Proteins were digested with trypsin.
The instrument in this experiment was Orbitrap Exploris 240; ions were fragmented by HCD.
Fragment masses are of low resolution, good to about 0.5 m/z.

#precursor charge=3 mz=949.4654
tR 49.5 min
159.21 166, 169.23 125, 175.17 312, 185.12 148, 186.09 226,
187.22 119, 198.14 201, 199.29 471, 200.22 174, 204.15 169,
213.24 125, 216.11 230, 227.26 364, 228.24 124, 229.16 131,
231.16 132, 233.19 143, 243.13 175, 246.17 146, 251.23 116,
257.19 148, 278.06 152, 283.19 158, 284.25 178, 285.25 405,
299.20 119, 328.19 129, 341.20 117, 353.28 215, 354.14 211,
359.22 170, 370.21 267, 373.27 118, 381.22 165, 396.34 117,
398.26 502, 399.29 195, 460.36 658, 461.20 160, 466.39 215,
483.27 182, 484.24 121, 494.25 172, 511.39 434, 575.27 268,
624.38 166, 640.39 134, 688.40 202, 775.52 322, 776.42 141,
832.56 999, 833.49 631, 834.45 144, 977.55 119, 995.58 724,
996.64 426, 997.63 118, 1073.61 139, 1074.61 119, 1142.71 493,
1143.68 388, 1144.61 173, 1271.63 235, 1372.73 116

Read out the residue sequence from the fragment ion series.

A precursor at m/z 949.4654 with charge 3+ means a neutral mass of 2845.374 Da.

The y series is read from the C-terminus and starts from water plus a proton (19.018):
y1 175.17: +156.15 = R
y2 246.17: +71.00 = A
y3 359.22: +113.05 = L/I
y4 460.36: +101.14 = T
y5 575.27: +114.91 = D
y6 688.40: +113.13 = L/I
y7 775.52: +87.12 = S
y8 832.56: +57.04 = G
y10 1142.71: +310.15 = possibly F + Y, or M(+15.99) + Y (order not shown)
y11 1271.63: +128.92 = E
y12 1372.73: +101.10 = T
The last y ion falls 1473.65 short of MH+, which corresponds to residues left unassigned

b ladder, read from the N-terminal end, beginning with a proton (1.007):
b2 227.26: +226.25 = possibly E + P, or L/I + L/I (order not shown)
b3 284.25: +56.99 = G
b4 398.26: +114.01 = N
b5 511.39: +113.13 = L/I
b6 624.38: +112.99 = L/I

Across the two ladders, b 624.38 to the complement of y 1372.73: 850.28 = residues left unassigned

Combined: [226.25 Da]GNLL[850.28 Da]TE[310.15 Da]GSLDTLAR. These steps give only the mass of each gap. Mass does not tell L from I, so L stands for either.

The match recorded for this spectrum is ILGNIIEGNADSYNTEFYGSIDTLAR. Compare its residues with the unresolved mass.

226.25: IL, 226.168 by calculation
850.28: EGNADSYN, 850.309 by calculation
310.15: FY, 310.132 by calculation
Calculated mass 2845.377 Da; observed 2845.374 Da.

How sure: almost certain
Fragment ions: y_1 at 175.17; a_2 at 199.29; b_2 at 227.26; y_2-NH3 at 229.16; y_2 at 246.17; b_3 at 284.25; y_3-H2O at 341.20; y_3 at 359.22; b_4-NH3 at 381.22; b_4 at 398.26; y_4 at 460.36; y_4 isotope at 461.20; b_5 at 511.39; y_5 at 575.27; b_6 at 624.38; y_6 at 688.40; y_7 at 775.52; y_7 isotope at 776.42; y_8 at 832.56; y_8 isotope at 833.49; b_10-H2O or y_9-H2O at 977.55; y_9 or b_10 at 995.58; y_10 at 1142.71; y_10 isotope at 1143.68; y_11 at 1271.63; y_12 at 1372.73